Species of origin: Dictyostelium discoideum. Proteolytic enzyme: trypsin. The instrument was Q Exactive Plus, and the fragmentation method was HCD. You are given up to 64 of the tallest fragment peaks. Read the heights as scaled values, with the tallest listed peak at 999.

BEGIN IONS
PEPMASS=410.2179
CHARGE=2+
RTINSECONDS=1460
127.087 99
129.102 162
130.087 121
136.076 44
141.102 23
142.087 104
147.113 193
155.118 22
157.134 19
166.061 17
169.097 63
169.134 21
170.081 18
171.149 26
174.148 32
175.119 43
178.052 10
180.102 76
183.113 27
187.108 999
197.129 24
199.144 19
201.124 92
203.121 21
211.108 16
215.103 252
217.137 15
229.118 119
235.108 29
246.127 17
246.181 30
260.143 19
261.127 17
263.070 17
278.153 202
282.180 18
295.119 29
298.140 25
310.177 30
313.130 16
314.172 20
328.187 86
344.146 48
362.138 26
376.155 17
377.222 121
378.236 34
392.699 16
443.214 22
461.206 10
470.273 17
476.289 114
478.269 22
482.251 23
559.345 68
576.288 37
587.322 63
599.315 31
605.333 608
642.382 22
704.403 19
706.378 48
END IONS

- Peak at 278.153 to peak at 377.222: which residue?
  With a residue mass of 99.068, valine (V) matches the gap of 99.069.

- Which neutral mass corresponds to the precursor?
  The expression (m/z − 1.00728) × 2 evaluates to 818.421 Da.

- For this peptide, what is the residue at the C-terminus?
  K = lysine.

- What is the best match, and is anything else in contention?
  DVEVVMK (99%)

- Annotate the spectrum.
  147.113 [y_1], 278.153 [y_2], 377.222 [y_3], 476.289 [y_4], 605.333 [y_5], 704.403 [y_6], 215.103 [b_2], 344.146 [b_3], 443.214 [b_4], 129.102 [y_1-H2O], 130.087 [y_1-NH3], 260.143 [y_2-H2O], 261.127 [y_2-NH3], 587.322 [y_5-H2O], 187.108 [a_2], 171.149 [internal VV-CO], 199.144 [internal VV], 201.124 [internal VE-CO], 211.108 [internal VE-H2O], 229.118 [internal VE], 310.177 [internal VEV-H2O], 328.187 [internal VEV]

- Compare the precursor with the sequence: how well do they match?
  m/z calculated: 410.2177. Resulting error: +0.6 ppm.